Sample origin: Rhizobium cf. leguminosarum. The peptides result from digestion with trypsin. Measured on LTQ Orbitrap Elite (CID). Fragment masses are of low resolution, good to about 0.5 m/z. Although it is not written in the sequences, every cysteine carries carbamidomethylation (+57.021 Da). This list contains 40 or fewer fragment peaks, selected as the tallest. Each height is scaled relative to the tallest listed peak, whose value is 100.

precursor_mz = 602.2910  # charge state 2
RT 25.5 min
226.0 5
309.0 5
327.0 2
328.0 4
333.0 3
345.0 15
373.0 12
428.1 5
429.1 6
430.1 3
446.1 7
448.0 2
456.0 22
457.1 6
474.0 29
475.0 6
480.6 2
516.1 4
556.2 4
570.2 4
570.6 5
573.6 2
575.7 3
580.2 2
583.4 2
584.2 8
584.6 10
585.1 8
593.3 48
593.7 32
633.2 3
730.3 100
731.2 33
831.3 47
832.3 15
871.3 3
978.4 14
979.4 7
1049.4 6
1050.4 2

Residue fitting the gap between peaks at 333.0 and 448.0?
The gap is 115.0, which matches aspartate (D), residue mass 115.0.

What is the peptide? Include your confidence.
GPAFTPANDASR
Conf.: confident, 99%

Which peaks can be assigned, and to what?
y7	730.3
parent-H2O++	593.3
y8	831.3
y7 iso1	731.2
b5	474.0
b5-H2O	456.0
a4	345.0
y8 iso1	832.3
y9	978.4
b4	373.0
a5	446.1
y9 iso1	979.4
b5 iso1	475.0
y10	1049.4
b3	226.0
y6	633.2
b9	871.3
y3	333.0
y4	448.0
y10 iso1	1050.4
y11++	573.6

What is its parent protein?
Archaellum component FlaC (GGE66_003959, A0A7X0DTU6, Rhizobium leguminosarum), residues 77 to 88 (other genes whose proteins hold it: 4).

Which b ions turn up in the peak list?
b3, b4, b5 and b9.

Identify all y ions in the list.
y3, y4, y6, y7, y8, y9, y10 and y11.